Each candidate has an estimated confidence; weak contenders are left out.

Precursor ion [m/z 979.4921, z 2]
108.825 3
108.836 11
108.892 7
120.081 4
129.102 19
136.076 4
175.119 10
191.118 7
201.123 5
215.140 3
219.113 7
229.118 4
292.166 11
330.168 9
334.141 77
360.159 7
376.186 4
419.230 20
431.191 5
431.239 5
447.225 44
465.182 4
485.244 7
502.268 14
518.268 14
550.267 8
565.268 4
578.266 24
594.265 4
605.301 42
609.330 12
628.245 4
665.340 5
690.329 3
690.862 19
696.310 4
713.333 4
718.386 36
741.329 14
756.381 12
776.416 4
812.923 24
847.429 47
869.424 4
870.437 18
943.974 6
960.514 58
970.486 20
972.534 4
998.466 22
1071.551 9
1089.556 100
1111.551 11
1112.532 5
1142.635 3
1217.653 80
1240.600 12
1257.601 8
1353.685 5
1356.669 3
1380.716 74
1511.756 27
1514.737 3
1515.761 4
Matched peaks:
| m/z | ion |
|---|---|
| 175.119 | y1+ +R |
| 431.239 | y4+ +GAQ |
| 518.268 | y5+ +S |
| 605.301 | y6+ +S |
| 718.386 | y7+ +I |
| 847.429 | y8+ +E |
| 960.514 | y9+ +L |
| 1089.556 | y10+ +E |
| 1217.653 | y11+ +K |
| 609.330 | y11++ |
| 1380.716 | y12+ +Y |
| 690.862 | y12++ |
| 1511.756 | y13+ +M |
| 756.381 | y13++ |
| 812.923 | y14++ +L |
| 870.437 | y15++ +D |
| 943.974 | y16++ +F |
| 219.113 | b2+ +AF |
| 334.141 | b3+ +D |
| 447.225 | b4+ +L |
| 578.266 | b5+ +M |
| 741.329 | b6+ +Y |
| 869.424 | b7+ +K |
| 998.466 | b8+ +E |
| 1111.551 | b9+ +L |
| 1240.600 | b10+ +E |
| 1353.685 | b11+ +I |
| 1071.551 | y10-H2O+ |
| 191.118 | a2+ |
| 419.230 | a4+ |
| 550.267 | a5+ |
| 713.333 | a6+ |
| 970.486 | parent-H2O++ |
| 201.123 | internal IS |
| 229.118 | internal DL |
| 292.166 | internal YK |
| 330.168 | internal EIS |
| 360.159 | internal DLM |
| 376.186 | internal FDL |
| 120.081 | immonium F |
| 136.076 | immonium Y |
Sequence: AFDLMYKELEISSGAQR, 0.99
Modifications: none | Formula: C86H136N22O28S | Backbone bonds with an ion: 14 of 16 | Protein: Aspartate--tRNA(Asp/Asn) ligase (aspS, Q6LWU0) | Residues: 352-368 | Species: Methanococcus maripaludis | Neutral mass: 1956.970 Da

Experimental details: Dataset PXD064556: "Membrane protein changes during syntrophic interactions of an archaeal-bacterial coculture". Species listed for the study: Nitratidesulfovibrio vulgaris str. Hildenborough and Methanococcus maripaludis S2. Sample conditions: treatment: monoculture; material: whole cells; medium: CCMA medium, anaerobic, 37 °C; time: stationary phase. Proteins were cut into peptides with trypsin. Fragment spectra were generated by HCD and measured on Orbitrap Exploris 480.